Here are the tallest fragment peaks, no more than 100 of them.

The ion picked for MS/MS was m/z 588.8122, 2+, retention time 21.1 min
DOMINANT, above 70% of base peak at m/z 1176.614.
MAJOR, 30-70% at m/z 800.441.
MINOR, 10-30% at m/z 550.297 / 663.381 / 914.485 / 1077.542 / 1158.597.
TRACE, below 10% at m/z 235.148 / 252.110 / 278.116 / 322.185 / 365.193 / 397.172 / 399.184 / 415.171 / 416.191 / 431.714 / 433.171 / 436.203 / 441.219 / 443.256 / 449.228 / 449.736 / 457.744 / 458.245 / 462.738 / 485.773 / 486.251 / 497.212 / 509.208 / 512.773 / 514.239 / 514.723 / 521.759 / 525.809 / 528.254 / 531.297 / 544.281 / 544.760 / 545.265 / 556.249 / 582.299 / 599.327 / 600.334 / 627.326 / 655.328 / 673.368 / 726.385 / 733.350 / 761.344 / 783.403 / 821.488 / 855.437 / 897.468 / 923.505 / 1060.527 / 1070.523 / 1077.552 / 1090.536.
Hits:
* VYNHIVEFR [very strong, 99%]
Molecular formula: C55H81N15O14; Precursor error: +0.9 ppm; Explained intensity: 74%; Bond coverage: 7 of 8; Order not fixed by the main ion series: F8-R9
Assigned peaks:
* 235.148 = a2
* 252.110 = int NH
* 322.185 = y2
* 365.193 = int NHI
* 415.171 = int YNH
* 449.228 = y7-NH3^2
* 457.744 = y7^2
* 497.212 = b4-NH3
* 514.239 = b4
* 528.254 = int YNHI
* 550.297 = y4
* 599.327 = a5
* 627.326 = b5
* 663.381 = y5
* 726.385 = b6
* 783.403 = y6-NH3
* 800.441 = y6
* 855.437 = b7
* 897.468 = y7-NH3
* 914.485 = y7
* 1060.527 = y8-NH3
* 1077.552 = y8
* 1176.614 = prec

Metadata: Conditions of this sample: organism: Oncorhynchus mykiss. For digestion, trypsin was used. The mass spectrometer was timsTOF Pro.